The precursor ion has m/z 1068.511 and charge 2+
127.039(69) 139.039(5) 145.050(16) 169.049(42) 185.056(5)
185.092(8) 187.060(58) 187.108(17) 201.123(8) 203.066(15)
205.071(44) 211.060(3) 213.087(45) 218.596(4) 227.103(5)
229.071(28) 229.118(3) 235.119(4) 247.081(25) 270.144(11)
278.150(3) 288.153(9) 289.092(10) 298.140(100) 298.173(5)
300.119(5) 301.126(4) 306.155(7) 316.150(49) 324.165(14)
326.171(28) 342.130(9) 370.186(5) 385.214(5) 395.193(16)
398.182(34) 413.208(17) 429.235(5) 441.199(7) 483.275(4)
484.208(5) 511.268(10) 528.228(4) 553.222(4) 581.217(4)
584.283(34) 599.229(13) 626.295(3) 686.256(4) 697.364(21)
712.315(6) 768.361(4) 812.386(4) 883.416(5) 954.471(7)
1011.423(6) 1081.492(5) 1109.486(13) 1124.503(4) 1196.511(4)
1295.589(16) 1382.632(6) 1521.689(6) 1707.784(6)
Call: DSLLPDLSPEDAADLPYHPA (confidence 0.99)
Modified residues: none
Chemical formula: C95H142N22O34
Calculated monoisotopic mass: 2135.0059 Da
Cleavages seen: 11 of 19
Neutral mass: 2135.007 Da
Specificity: one end was not made by the enzyme
Residues the ladder does not order: D1-S2, P5-L7, P9-D11, P16-Y17, P19-A20
Ions assigned: b2-H2O at 185.056; y2 at 187.108; b2 at 203.066; a3 at 288.153; b3-H2O at 298.140; internal-LSP at 298.173; y3-H2O at 306.155; b3 at 316.150; y3 at 324.165; internal-LPD at 326.171; internal-PED at 342.130; internal-PYH at 398.182; b4 at 429.235; internal-LPYH at 511.268; y5 at 584.283; internal-PEDAAD at 599.229; y6 at 697.364; y7 at 812.386; y9 at 954.471; y12 at 1295.589; y13 at 1382.632; y16 at 1707.784

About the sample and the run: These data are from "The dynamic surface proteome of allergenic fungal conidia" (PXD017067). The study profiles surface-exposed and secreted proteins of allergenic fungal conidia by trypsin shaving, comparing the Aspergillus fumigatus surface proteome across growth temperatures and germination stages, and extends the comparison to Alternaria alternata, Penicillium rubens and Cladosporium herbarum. The sample: organism: Alternaria alternata; material: resting conidia. The protease here was trypsin. Spectra were acquired on Q Exactive.